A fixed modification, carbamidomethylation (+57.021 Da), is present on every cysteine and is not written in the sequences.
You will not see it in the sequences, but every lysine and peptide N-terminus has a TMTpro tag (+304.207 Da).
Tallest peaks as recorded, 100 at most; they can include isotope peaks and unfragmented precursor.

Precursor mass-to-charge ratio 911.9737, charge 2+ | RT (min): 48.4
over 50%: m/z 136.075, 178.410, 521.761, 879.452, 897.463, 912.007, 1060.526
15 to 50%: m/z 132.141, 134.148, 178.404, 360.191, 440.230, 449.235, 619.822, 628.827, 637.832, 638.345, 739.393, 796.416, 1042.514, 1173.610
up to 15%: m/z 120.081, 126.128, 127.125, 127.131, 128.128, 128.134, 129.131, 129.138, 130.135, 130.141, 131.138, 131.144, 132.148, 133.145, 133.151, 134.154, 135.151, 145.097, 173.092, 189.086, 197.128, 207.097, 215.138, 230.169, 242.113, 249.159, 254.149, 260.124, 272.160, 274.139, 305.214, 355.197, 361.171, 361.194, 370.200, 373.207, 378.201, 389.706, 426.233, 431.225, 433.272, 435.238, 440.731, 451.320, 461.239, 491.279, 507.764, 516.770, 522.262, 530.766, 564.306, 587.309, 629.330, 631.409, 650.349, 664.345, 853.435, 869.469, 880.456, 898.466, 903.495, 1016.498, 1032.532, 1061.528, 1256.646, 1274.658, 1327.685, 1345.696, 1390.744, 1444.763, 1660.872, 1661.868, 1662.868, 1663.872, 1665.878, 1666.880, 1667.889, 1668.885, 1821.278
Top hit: GEFTGTYITAVTATS (confident)
Modifications: only the fixed ones; Theoretical neutral mass: 1821.9321 Da; Mass error: +0.4 ppm; Intensity explained: 57%; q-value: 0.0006; Source protein: Avidin (AVD, P02701); Location: 51-65; Precursor neutral mass: 1821.933 Da; Peptide ends: one end was not made by the enzyme; Stretches of unproven order: G1-E2, T12-A13, T14-S15
Peak assignments:
120.081 immonium F
126.128 reporter ion
127.125 reporter ion
127.131 reporter ion
128.128 reporter ion
128.134 reporter ion
129.131 reporter ion
129.138 reporter ion
130.135 reporter ion
130.141 reporter ion
131.138 reporter ion
131.144 reporter ion
132.141 reporter ion
132.148 reporter ion
133.145 reporter ion
133.151 reporter ion
134.148 reporter ion
134.154 reporter ion
135.151 reporter ion
136.075 immonium Y
145.097 internal-TA-CO
173.092 internal-TA
189.086 y2-H2O
197.128 internal-IT-H2O
207.097 y2
215.138 internal-IT
254.149 internal-TAV-H2O
260.124 y3-H2O
272.160 internal-TAV
274.139 internal-TAT
305.214 intact tag
360.191 internal-TYI-H2O
361.171 y4-H2O
361.194 internal-TYI-H2O isotope
373.207 internal-TAVT
378.201 internal-TYI
491.279 b2
638.345 b3
739.393 b4
796.416 b5
869.469 a6
879.452 b6-H2O
880.456 b6-H2O isotope
897.463 b6
898.466 b6 isotope
1032.532 a7
1042.514 b7-H2O
1060.526 b7
1061.528 b7 isotope
1173.610 b8
1256.646 b9-H2O
1274.658 b9
1327.685 b10-H2O
1345.696 b10
1444.763 b11

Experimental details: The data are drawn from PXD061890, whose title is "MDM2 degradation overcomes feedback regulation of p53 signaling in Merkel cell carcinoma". Sample organism: Homo sapiens. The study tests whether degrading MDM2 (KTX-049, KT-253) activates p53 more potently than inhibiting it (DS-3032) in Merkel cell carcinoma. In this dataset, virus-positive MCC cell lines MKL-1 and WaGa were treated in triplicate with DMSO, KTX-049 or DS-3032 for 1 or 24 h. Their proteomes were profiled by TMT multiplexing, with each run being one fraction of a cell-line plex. Proteins were cut into peptides with trypsin. The peptide ions were fragmented by HCD; the mass spectrometer was Orbitrap Fusion Lumos.